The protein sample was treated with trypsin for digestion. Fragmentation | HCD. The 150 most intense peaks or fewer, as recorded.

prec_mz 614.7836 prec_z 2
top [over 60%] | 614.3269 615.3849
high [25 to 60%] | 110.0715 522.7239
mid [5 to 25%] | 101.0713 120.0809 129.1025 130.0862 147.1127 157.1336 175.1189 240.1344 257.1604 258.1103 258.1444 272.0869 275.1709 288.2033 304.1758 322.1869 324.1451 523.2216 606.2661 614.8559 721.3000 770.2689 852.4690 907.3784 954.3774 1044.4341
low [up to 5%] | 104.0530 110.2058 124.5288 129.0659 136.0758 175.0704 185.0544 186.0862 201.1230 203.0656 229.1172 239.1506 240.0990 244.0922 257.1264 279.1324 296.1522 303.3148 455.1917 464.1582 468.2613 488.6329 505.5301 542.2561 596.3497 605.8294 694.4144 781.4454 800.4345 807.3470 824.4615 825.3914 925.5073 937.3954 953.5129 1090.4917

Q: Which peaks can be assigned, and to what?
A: immonium H at 110.07; y8^2 at 522.72; y1-H2O at 129.10; y2-NH3 at 258.14; y7 at 907.38; b3 at 322.19; y1 at 147.11; y2 at 275.17; y2-H2O at 257.16; y1-NH3 at 130.09; a2 at 157.13; y6 at 721.30; b3-H2O at 304.18; int. HW at 324.15; y8^2 isotope at 523.22; y8 at 1044.43; immonium Q at 101.07; y5 at 606.27; int. HW-CO at 296.15; int. SD at 203.07; int. SD-CO at 175.07; int. DQ at 244.09; int. SD-H2O at 185.05

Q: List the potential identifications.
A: AIHWDESDQK [near certain, 99%]